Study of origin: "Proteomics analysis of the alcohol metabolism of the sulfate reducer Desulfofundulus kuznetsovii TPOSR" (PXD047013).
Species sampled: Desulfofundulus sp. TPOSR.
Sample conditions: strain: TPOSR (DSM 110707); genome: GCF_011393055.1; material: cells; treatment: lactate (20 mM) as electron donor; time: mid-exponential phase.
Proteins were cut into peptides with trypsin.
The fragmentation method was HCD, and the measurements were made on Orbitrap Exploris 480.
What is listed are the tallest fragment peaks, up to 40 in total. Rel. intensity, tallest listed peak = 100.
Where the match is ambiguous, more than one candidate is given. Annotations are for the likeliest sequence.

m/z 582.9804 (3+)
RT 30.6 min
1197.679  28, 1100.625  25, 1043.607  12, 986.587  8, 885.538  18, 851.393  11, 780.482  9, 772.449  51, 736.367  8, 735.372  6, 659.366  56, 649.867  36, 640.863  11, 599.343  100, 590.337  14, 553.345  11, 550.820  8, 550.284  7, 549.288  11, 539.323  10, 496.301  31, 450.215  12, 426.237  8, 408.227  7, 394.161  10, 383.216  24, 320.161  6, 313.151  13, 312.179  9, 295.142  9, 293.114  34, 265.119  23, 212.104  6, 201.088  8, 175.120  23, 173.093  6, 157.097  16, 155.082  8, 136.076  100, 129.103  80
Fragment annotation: 175.120 [y1 +R], 312.179 [y2 +H], 383.216 [y3 +A], 496.301 [y4 +L], 659.366 [y5 +Y], 772.449 [y6 +L], 885.538 [y7 +I], 986.587 [y8 +T], 1043.607 [y9 +G], 1100.625 [y10 +G], 550.820 [y10^2+], 1197.679 [y11 +P], 599.343 [y11^2+], 649.867 [y12^2+ +T], 157.097 [b2 +GV], 320.161 [b3 +Y], 590.337 [y11-18^2+], 640.863 [y12-18^2+], 129.103 [a2], 155.082 [internal PG], 212.104 [internal PGG], 265.119 [internal YE-28], 293.114 [internal YE], 313.151 [internal TPGG], 394.161 [internal YET], 426.237 [internal PGGTI], 539.323 [internal PGGTIL], 136.076 [Y immonium]
Potential peptides:
#1 GVYETPGGTILYLAHR, probability 0.99
Formula: C80H123N21O23; Bond coverage: 14 of 15; Residues the ladder does not order: G1-V2